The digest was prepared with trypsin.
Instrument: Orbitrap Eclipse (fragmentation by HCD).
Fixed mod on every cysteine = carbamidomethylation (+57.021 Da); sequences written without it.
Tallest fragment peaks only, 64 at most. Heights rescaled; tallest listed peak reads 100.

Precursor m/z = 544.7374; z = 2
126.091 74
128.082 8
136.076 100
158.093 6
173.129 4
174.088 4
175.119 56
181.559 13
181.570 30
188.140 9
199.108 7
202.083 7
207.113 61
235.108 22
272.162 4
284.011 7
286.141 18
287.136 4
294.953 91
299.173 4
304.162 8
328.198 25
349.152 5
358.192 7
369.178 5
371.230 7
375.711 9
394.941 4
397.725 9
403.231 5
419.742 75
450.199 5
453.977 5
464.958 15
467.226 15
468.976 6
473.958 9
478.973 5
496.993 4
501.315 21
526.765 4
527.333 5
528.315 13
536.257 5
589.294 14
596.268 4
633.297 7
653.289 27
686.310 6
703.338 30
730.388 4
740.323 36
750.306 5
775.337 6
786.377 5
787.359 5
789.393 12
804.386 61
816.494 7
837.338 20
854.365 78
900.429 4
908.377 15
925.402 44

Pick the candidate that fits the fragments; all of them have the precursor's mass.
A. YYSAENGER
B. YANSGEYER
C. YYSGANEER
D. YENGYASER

YANSGEYER, listed as B. Matched b and y ions per candidate: 3 for A, 10 for B, 3 for C and 3 for D.

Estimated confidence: 99%
Fragment assignments: immonium Y at 136.076, y7 at 854.365, a2 at 207.113, y1 at 175.119, y8 at 925.402, y6 at 740.323, y5 at 653.289, b2 at 235.108, y7-NH3 at 837.338, y3 at 467.226, y8-NH3 at 908.377, y2 at 304.162, NS internal at 202.083, y1-NH3 at 158.093, b3 at 349.152, y3-NH3 at 450.199, NS-CO internal at 174.088, y4 at 596.268, y2-NH3 at 287.136